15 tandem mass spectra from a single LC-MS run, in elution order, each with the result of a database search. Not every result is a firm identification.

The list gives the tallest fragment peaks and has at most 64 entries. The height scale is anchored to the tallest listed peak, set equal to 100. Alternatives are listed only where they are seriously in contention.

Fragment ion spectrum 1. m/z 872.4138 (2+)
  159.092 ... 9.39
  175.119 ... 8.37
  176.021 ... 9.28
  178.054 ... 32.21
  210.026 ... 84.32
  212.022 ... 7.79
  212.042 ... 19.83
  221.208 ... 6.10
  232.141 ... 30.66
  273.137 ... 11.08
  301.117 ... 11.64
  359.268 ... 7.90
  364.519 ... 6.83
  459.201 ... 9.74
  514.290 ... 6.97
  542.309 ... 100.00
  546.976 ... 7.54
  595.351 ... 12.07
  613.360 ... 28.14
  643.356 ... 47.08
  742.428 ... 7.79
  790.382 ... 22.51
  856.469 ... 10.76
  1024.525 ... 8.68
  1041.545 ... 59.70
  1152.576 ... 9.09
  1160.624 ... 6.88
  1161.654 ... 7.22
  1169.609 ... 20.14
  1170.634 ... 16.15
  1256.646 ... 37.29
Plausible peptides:
  GENWSQGQNVTPNVGR isolated at M+1 (firm)
Annotation: 159.092 -> immonium W, 175.119 -> y1, 232.141 -> y2, 301.117 -> b3, 459.201 -> internal-WSQG, 542.309 -> y5, 643.356 -> y6, 742.428 -> y7, 856.469 -> y8, 1024.525 -> y10-17, 1041.545 -> y10, 1152.576 -> y11-17, 1169.609 -> y11, 1256.646 -> y12

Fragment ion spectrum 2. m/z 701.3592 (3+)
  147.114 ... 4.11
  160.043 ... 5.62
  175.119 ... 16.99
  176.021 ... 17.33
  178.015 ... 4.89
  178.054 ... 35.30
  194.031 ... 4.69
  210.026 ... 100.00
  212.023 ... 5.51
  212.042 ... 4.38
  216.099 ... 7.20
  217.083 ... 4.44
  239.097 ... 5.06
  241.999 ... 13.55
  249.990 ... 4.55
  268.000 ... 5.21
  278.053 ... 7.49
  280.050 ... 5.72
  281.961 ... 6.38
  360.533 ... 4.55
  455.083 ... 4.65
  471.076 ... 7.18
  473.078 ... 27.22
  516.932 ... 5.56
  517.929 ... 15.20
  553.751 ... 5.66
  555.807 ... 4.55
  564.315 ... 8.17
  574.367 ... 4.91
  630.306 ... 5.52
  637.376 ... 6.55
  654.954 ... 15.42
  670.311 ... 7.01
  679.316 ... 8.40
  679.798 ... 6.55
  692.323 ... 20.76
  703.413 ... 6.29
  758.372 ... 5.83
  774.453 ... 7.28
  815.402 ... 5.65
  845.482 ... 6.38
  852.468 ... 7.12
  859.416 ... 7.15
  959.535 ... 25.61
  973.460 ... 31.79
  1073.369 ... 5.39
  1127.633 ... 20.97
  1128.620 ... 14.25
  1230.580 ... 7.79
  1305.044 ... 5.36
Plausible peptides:
  NREVMGATNPANAAEGTIRK isolated at M+2 (firm)
Annotation: 147.114 -> y1, 555.807 -> y11-17^2+, 564.315 -> y11^2+, 574.367 -> y5, 630.306 -> b5, 670.311 -> b6-17, 703.413 -> y6, 758.372 -> b7, 774.453 -> y7, 845.482 -> y8, 859.416 -> b8, 959.535 -> y9, 973.460 -> b9, 1127.633 -> y11

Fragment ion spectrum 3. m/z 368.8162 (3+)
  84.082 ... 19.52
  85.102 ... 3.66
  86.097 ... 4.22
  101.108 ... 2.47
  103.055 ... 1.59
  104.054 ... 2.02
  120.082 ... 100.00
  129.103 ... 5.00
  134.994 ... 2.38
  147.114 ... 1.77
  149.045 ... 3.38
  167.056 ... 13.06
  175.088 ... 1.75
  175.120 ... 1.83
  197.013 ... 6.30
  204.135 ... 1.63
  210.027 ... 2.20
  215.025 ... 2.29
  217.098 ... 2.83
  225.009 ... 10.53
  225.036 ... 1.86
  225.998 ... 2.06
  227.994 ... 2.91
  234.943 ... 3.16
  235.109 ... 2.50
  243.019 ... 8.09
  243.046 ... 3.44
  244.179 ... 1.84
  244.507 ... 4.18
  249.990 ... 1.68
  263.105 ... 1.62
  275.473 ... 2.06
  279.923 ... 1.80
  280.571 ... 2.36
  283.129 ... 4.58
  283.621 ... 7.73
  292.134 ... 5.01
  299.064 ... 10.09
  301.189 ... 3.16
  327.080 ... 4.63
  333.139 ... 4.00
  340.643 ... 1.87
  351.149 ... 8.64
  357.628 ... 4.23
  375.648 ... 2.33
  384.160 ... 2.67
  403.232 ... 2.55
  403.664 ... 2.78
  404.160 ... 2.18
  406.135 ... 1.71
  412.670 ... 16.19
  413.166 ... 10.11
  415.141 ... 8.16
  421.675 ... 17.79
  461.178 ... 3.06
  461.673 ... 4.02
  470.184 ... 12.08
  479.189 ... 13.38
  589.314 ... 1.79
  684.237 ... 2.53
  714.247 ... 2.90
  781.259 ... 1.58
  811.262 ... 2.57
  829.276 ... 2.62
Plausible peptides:
  FDGSDLMPGK with a calcium ion in place of two protons (+37.947 Da) (unlocalised) (good)
Annotation: 84.082 -> immonium K-17, 86.097 -> immonium L/I, 101.108 -> immonium K, 104.054 -> immonium M, 120.082 -> immonium F, 129.103 -> y1-18, 147.114 -> y1, 204.135 -> y2, 235.109 -> a2, 263.105 -> b2, 292.134 -> a3, 301.189 -> y3, 340.643 -> y6-18^2+, 384.160 -> y7-18^2+, 412.670 -> y8-18^2+, 413.166 -> y8-17^2+, 421.675 -> y8^2+, 470.184 -> y9-18^2+, 479.189 -> y9^2+

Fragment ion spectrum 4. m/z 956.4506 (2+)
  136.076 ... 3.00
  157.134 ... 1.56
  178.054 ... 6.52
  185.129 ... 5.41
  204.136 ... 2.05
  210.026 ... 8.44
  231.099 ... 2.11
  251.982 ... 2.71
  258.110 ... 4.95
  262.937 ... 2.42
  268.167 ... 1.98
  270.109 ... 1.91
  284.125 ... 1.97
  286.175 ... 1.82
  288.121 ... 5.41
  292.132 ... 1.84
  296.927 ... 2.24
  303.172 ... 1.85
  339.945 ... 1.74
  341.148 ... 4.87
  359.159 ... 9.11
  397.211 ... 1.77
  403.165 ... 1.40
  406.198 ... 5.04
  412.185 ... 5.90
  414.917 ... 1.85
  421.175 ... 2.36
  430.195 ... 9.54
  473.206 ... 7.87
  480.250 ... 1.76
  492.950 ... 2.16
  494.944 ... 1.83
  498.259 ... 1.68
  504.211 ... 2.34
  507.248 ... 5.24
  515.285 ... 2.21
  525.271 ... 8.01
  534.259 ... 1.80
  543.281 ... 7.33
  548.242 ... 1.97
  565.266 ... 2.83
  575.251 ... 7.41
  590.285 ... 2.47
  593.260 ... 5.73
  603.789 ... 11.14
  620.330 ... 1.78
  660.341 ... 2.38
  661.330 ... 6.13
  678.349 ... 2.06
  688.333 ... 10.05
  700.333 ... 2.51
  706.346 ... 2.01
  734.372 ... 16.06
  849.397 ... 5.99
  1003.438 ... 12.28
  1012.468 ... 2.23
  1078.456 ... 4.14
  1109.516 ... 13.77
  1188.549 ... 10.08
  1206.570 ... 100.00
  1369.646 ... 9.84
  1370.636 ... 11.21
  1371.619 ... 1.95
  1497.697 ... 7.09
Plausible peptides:
  IATEGAYPPYN(deam)NLTSDGK (firm)
Annotation: 136.076 -> immonium Y, 157.134 -> a2, 185.129 -> b2, 204.136 -> y2, 231.099 -> internal-TE, 258.110 -> internal-EGA, 268.167 -> b3-18, 270.109 -> internal-TEG-18, 286.175 -> b3, 288.121 -> internal-TEG, 292.132 -> internal-GAY, 359.159 -> internal-ATEG, 397.211 -> b4-18, 406.198 -> y4, 421.175 -> internal-EGAY, 473.206 -> internal-PPYN(deam), 507.248 -> y5, 515.285 -> a6, 525.271 -> b6-18, 543.281 -> b6, 603.789 -> y11^2+, 620.330 -> y6, 678.349 -> a7, 688.333 -> b7-18, 700.333 -> internal-PPYN(deam)NL, 706.346 -> b7, 734.372 -> y7, 849.397 -> y8, 1012.468 -> y9, 1109.516 -> y10, 1188.549 -> y11-18, 1206.570 -> y11, 1369.646 -> y12, 1497.697 -> y14

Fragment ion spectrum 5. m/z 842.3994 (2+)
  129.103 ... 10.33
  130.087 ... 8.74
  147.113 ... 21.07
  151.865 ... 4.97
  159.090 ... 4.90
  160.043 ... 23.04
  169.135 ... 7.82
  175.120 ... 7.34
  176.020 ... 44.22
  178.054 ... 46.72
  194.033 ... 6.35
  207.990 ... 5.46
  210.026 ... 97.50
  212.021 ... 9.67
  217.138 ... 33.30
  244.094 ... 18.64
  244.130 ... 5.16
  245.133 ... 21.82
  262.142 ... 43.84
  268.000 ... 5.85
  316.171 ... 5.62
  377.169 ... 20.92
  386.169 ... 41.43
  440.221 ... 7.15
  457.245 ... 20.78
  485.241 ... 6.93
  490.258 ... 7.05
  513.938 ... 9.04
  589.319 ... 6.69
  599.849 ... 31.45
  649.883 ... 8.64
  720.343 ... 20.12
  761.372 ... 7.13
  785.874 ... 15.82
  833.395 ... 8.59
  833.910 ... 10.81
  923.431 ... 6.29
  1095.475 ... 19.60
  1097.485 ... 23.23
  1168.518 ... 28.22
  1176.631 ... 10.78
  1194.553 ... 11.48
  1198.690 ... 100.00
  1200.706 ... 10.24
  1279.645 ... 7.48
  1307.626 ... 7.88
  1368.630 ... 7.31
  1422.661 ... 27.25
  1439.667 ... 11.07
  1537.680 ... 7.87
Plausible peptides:
  LMASLAAQDGDVIDDK with a sodium ion in place of a proton (+21.982 Da) (unlocalised) (good)
Annotation: 129.103 -> y1-18, 130.087 -> y1-17, 147.113 -> y1, 217.138 -> a2, 244.130 -> y2-18, 245.133 -> b2, 262.142 -> y2, 316.171 -> b3, 377.169 -> y3, 490.258 -> y4, 589.319 -> y5, 720.343 -> y14^2+, 761.372 -> y7, 833.395 -> precursor-18^2+, 923.431 -> b9, 1095.475 -> b11, 1097.485 -> y10, 1168.518 -> y11, 1194.553 -> b12, 1279.645 -> a13, 1307.626 -> b13, 1368.630 -> y13, 1422.661 -> b14, 1439.667 -> y14, 1537.680 -> b15

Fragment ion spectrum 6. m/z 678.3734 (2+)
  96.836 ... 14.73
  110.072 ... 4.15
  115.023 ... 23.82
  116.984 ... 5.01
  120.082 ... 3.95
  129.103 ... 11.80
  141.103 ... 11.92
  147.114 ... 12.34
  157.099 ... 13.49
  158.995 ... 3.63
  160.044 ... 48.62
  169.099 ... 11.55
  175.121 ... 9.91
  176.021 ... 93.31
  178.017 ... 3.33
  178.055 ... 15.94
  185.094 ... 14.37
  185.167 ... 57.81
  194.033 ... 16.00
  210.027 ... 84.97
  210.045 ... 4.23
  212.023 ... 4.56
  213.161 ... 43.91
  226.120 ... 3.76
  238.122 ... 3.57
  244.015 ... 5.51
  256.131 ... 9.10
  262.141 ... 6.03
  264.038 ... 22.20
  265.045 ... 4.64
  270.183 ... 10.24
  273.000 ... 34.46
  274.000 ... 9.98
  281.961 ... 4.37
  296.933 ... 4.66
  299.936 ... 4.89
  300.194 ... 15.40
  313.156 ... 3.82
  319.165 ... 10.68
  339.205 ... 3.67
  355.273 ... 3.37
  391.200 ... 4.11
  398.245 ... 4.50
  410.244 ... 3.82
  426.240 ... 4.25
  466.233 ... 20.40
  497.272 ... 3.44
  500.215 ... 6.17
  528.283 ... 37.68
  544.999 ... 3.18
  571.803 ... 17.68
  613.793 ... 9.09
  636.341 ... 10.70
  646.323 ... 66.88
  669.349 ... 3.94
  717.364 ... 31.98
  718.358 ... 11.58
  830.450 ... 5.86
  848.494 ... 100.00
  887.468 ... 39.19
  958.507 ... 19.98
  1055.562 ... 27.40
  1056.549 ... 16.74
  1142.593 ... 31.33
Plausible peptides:
  IVSPAGLAPTWDK isolated at M+1 (firm)
Annotation: 129.103 -> y1-18, 147.114 -> y1, 185.167 -> a2, 213.161 -> b2, 226.120 -> internal-PAG, 238.122 -> internal-SPA-18, 256.131 -> internal-SPA, 262.141 -> y2, 300.194 -> b3, 313.156 -> internal-SPAG, 339.205 -> internal-PAGL, 410.244 -> internal-PAGLA, 500.215 -> internal-PTWD, 528.283 -> y10^2+, 571.803 -> y11^2+, 646.323 -> y5, 717.364 -> y6, 830.450 -> y7, 887.468 -> y8, 958.507 -> y9, 1055.562 -> y10, 1142.593 -> y11

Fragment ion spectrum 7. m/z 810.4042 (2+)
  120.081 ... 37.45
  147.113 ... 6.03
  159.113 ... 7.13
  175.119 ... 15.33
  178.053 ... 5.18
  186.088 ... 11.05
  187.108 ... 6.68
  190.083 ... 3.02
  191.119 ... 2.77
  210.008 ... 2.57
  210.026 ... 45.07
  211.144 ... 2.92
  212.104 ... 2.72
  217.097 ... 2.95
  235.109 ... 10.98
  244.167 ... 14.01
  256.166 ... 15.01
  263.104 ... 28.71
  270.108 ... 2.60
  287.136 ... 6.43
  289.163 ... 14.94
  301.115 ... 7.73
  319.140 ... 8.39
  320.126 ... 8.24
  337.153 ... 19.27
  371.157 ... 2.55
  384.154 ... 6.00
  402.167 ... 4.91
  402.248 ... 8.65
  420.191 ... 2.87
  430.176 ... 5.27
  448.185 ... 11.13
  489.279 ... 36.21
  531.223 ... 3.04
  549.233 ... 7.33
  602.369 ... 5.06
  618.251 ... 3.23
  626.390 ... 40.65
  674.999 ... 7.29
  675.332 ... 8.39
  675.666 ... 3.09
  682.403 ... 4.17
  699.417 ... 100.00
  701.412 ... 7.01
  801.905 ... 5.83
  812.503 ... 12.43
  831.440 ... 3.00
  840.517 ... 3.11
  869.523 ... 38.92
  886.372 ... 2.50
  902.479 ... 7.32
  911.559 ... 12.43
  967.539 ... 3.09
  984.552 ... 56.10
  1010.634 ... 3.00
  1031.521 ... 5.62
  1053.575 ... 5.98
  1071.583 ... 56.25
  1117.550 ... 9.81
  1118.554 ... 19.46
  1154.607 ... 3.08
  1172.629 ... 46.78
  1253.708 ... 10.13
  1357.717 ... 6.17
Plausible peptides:
  FDGQTSN(deam)GLPISLNR (firm)
Annotation: 120.081 -> immonium F, 175.119 -> y1, 186.088 -> internal-GQ, 211.144 -> internal-LP, 235.109 -> a2, 263.104 -> b2, 287.136 -> internal-GQT, 289.163 -> y2, 301.115 -> internal-DGQ, 320.126 -> b3, 402.167 -> internal-DGQT, 402.248 -> y3, 420.191 -> a4, 430.176 -> b4-18, 448.185 -> b4, 489.279 -> y4, 531.223 -> b5-18, 549.233 -> b5, 602.369 -> y5, 618.251 -> b6-18, 699.417 -> y6, 812.503 -> y7, 869.523 -> y8, 984.552 -> y9, 1053.575 -> y10-18, 1071.583 -> y10, 1172.629 -> y11, 1357.717 -> y13

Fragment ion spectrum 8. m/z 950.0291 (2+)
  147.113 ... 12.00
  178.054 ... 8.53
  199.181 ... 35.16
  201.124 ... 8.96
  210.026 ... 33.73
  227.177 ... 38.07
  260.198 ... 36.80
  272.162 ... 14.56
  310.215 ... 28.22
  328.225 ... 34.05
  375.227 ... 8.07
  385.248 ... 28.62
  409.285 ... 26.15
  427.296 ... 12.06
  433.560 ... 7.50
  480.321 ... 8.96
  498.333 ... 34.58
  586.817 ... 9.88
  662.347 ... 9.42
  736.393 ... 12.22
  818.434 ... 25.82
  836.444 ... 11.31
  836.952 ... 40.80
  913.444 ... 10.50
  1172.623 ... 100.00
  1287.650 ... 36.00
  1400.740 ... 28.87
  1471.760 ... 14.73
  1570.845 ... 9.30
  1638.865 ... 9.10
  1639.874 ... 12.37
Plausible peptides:
  IITVAIDPEKGVTADDLK isolated at M+1 (firm)
Annotation: 147.113 -> y1, 199.181 -> a2, 201.124 -> internal-TV, 227.177 -> b2, 260.198 -> y2, 272.162 -> internal-TVA, 310.215 -> b3-18, 328.225 -> b3, 375.227 -> y3, 385.248 -> internal-ITVA, 409.285 -> b4-18, 427.296 -> b4, 480.321 -> b5-18, 498.333 -> b5, 586.817 -> y11^2+, 662.347 -> y6, 736.393 -> y14^2+, 818.434 -> y8, 836.444 -> y16^2+, 836.952 -> y16^2+ 13C, 1172.623 -> y11, 1287.650 -> y12, 1400.740 -> y13, 1471.760 -> y14, 1570.845 -> y15, 1638.865 -> b16, 1639.874 -> b16 13C

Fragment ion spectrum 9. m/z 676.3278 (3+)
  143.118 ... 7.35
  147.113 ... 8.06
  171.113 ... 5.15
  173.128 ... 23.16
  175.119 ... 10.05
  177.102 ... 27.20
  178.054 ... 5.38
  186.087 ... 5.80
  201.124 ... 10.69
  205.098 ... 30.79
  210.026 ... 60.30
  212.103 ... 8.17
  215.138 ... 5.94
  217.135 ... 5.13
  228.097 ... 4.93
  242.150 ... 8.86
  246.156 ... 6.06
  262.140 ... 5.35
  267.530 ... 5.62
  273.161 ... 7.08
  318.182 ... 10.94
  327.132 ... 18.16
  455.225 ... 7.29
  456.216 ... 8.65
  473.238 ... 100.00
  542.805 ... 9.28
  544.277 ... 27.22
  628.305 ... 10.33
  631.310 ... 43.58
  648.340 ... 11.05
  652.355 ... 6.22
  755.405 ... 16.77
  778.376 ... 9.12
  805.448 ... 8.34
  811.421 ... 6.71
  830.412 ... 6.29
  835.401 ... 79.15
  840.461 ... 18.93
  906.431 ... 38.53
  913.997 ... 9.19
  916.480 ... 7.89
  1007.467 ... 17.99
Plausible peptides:
  GFLQC(cam)GVSTGLAGFSAPNDK isolated at M+1 (firm)
Annotation: 143.118 -> internal-GL-28, 147.113 -> y1, 171.113 -> internal-GL, 177.102 -> a2, 205.098 -> b2, 212.103 -> internal-PN, 242.150 -> internal-LQ, 262.140 -> y2, 318.182 -> b3, 327.132 -> internal-PND, 455.225 -> y4-18, 456.216 -> y4-17, 473.238 -> y4, 544.277 -> y5, 631.310 -> y6, 778.376 -> y7, 835.401 -> y8, 906.431 -> y9, 1007.467 -> b10

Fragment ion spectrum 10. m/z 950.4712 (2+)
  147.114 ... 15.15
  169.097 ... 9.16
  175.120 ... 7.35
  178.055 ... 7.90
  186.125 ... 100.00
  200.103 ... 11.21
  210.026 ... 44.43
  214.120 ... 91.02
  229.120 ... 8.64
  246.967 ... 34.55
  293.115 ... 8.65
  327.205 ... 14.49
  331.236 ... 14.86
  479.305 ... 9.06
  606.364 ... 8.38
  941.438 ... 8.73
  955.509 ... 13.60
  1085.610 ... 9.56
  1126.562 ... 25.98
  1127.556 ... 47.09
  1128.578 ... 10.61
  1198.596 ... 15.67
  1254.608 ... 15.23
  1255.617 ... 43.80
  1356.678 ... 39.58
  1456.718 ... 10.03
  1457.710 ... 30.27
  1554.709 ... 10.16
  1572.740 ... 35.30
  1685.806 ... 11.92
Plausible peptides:
  NVLDTTGAGDSFN(deam)GAFLAK isolated at M+1 (good)
Annotation: 147.114 -> y1, 186.125 -> a2, 214.120 -> b2, 229.120 -> internal-LD, 327.205 -> b3, 331.236 -> y3, 606.364 -> y6, 941.438 -> precursor-17^2+, 955.509 -> y9, 1127.556 -> y11, 1198.596 -> y12, 1255.617 -> y13, 1356.678 -> y14, 1457.710 -> y15, 1554.709 -> y16-18, 1572.740 -> y16, 1685.806 -> y17

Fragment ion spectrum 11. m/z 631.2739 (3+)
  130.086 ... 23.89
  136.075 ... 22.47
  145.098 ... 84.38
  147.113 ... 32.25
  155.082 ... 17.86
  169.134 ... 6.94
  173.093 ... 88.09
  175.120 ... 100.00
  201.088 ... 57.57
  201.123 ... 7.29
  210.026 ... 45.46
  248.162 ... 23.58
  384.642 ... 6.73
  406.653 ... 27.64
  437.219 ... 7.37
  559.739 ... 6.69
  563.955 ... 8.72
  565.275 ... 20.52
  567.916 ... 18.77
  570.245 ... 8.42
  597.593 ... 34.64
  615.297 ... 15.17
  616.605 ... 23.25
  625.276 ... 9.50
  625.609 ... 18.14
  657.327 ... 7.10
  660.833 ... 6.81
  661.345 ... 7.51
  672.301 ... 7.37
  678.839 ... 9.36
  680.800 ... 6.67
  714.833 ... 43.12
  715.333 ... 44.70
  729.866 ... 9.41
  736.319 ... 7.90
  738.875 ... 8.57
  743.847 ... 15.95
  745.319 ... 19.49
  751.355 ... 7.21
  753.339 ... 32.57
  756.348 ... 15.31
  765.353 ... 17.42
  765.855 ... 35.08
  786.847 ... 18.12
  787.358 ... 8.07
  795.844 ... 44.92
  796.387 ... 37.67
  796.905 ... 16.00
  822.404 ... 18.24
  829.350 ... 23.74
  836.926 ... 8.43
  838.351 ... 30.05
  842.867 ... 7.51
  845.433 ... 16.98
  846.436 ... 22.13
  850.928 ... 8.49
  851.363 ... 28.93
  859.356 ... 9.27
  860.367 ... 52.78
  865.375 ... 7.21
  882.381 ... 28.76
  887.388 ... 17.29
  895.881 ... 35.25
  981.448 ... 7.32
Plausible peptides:
  TAETELEVVEGMQFDR + a calcium ion in place of two protons (+37.947 Da) (site open) (good)
Annotation: 145.098 -> a2, 155.082 -> b2-18, 173.093 -> b2, 175.120 -> y1, 201.088 -> internal-AE, 437.219 -> y3, 565.275 -> y4, 597.593 -> y15^3+, 625.276 -> precursor-18^3+, 625.609 -> precursor-18^3+ 13C, 680.800 -> y11^2+, 745.319 -> y12^2+, 753.339 -> y6, 786.847 -> y13-18^2+, 795.844 -> y13^2+, 851.363 -> y14-18^2+, 860.367 -> y14^2+, 882.381 -> y7, 895.881 -> y15^2+, 981.448 -> y8

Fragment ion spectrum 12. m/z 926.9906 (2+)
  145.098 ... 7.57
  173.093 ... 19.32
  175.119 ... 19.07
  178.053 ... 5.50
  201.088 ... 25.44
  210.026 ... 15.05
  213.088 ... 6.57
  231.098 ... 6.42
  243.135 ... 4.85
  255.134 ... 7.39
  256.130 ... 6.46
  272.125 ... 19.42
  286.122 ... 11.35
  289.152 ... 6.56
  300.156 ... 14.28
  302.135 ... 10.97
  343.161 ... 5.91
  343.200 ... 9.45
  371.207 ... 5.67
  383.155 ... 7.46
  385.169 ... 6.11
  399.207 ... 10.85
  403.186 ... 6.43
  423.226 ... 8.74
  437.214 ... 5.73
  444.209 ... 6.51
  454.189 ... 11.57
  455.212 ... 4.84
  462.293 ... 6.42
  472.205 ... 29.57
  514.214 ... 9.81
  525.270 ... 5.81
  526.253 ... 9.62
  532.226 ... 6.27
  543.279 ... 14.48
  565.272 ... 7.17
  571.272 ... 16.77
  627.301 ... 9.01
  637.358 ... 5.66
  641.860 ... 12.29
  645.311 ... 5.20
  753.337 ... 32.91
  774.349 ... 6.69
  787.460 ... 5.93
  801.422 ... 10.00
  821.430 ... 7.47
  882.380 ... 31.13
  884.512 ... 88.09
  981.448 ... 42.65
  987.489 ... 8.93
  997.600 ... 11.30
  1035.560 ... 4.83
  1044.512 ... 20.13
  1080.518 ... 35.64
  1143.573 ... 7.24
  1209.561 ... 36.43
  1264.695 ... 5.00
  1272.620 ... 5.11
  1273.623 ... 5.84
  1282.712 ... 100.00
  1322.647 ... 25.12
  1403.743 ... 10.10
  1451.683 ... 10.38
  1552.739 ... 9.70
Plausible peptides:
  AEVN(deam)GVPGMLPPLDTITK (good)
Annotation: 173.093 -> a2, 201.088 -> b2, 272.125 -> internal-VN(deam)G, 286.122 -> internal-PGM, 300.156 -> b3, 399.207 -> internal-PGML, 423.226 -> internal-PPLD, 444.209 -> a5, 454.189 -> b5-18, 462.293 -> y4, 472.205 -> b5, 543.279 -> a6, 571.272 -> b6, 637.358 -> internal-PPLDTI, 641.860 -> y12^2+, 787.460 -> y7, 884.512 -> y8, 997.600 -> y9, 1264.695 -> y12-18, 1282.712 -> y12

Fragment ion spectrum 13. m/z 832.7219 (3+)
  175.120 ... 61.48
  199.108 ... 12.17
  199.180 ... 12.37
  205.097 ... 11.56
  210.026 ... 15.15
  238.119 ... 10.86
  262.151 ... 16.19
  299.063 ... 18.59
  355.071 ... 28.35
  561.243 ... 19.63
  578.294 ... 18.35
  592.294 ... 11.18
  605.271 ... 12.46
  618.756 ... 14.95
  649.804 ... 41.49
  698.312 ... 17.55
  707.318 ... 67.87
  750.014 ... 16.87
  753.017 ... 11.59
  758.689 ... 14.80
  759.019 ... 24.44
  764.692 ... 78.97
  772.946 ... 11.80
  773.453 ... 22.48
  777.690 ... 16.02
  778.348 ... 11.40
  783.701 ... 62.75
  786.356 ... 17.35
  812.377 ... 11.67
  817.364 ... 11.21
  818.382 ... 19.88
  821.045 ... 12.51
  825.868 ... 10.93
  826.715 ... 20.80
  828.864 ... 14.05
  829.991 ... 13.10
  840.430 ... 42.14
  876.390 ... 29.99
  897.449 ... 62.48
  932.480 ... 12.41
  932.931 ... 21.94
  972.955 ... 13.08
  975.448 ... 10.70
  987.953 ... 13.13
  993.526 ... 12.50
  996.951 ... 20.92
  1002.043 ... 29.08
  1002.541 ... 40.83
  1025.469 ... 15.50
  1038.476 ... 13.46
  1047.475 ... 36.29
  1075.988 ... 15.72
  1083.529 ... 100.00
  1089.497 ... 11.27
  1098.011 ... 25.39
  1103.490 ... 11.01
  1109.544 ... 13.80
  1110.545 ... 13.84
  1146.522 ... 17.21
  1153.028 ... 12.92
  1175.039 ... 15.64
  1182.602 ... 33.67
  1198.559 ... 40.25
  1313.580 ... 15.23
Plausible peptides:
  FGPTTQLTSIVDDWGPYYIER, carrying a potassium ion in place of a proton (+37.956 Da) at an undetermined site (good)
Annotation: 175.120 -> y1, 205.097 -> b2, 618.756 -> y9^2+, 764.692 -> y19^3+, 783.701 -> y20^3+, 817.364 -> y13-17^2+, 825.868 -> y13^2+, 826.715 -> precursor-18^3+, 840.430 -> y6, 876.390 -> y14^2+, 897.449 -> y7, 932.931 -> y15^2+, 987.953 -> y16-18^2+, 996.951 -> y16^2+, 1038.476 -> y17-18^2+, 1047.475 -> y17^2+, 1083.529 -> y8, 1089.497 -> y18-17^2+, 1098.011 -> y18^2+, 1146.522 -> y19^2+, 1175.039 -> y20^2+

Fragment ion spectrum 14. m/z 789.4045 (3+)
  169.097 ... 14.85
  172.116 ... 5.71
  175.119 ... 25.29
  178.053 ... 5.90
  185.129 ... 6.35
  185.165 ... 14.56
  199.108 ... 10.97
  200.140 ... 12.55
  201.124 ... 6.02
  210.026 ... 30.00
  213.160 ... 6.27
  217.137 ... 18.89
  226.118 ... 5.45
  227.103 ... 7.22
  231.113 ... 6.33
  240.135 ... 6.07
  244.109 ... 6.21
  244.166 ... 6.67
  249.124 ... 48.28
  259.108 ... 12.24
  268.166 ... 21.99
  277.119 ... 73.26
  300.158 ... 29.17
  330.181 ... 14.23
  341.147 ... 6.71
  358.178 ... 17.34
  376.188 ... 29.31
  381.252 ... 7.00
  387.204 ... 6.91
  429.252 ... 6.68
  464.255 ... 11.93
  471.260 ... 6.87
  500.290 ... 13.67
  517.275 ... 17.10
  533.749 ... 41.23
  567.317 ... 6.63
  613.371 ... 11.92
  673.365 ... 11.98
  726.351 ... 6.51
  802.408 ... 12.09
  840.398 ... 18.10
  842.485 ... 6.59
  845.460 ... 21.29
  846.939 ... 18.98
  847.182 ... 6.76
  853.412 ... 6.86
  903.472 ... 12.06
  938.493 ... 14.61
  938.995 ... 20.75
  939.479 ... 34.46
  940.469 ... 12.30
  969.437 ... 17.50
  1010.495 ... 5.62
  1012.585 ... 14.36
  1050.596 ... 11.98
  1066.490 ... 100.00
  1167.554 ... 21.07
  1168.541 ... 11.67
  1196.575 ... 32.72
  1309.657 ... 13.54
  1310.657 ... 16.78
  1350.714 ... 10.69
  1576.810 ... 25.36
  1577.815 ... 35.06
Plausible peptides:
  APAFILTQLGWTPENFDSMVK isolated at M+1 (firm)
Annotation: 169.097 -> b2, 240.135 -> b3, 341.147 -> internal-PEN, 387.204 -> b4, 429.252 -> internal-PAFI, 464.255 -> y4, 500.290 -> b5, 533.749 -> y9^2+, 613.371 -> b6, 726.351 -> y6, 840.398 -> y7, 842.485 -> b8, 969.437 -> y8, 1012.585 -> b10, 1066.490 -> y9

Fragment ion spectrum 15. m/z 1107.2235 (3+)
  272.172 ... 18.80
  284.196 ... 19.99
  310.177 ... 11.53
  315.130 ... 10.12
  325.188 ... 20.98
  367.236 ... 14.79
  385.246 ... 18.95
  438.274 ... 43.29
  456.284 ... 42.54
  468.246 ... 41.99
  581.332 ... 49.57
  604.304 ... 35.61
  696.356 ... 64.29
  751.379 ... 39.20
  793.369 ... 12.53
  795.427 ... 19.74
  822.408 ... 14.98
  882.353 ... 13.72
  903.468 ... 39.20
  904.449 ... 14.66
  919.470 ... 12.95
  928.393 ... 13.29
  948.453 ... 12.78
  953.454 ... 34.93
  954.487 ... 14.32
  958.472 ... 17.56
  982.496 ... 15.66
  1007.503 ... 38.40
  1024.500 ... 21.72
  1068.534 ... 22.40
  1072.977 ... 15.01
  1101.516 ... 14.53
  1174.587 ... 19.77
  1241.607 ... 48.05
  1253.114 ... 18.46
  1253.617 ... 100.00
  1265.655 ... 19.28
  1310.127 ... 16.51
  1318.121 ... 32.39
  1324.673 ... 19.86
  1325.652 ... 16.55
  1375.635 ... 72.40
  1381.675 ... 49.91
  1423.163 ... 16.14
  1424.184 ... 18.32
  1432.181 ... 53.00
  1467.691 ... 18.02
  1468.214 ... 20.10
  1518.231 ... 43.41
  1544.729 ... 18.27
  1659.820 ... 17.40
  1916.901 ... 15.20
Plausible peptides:
  GLLTALDEGTAN(deam)FVKENYGAGQSWVDLGTYK isolated at M+1 (tentative)
  GLLTALDEGTANFVKEN(deam)YGAGQSWVDLGTYK isolated at M+1 (speculative)
Annotation (best match): 284.196 -> b3, 310.177 -> y2, 367.236 -> b4-18, 385.246 -> b4, 438.274 -> b5-18, 456.284 -> b5, 468.246 -> y4, 581.332 -> y5, 696.356 -> y6, 795.427 -> y7, 822.408 -> b16-17^2+, 958.472 -> y17^2+, 1024.500 -> b20-18^2+, 1068.534 -> y9, 1253.617 -> y11, 1318.121 -> y24^2+, 1324.673 -> y12, 1375.635 -> y25^2+, 1381.675 -> y13, 1423.163 -> y26-18^2+, 1432.181 -> y26^2+, 1467.691 -> y27^2+, 1518.231 -> y28^2+, 1544.729 -> y14, 1659.820 -> precursor^2+

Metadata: The peptides come from proteins digested with trypsin. The data come from Q Exactive.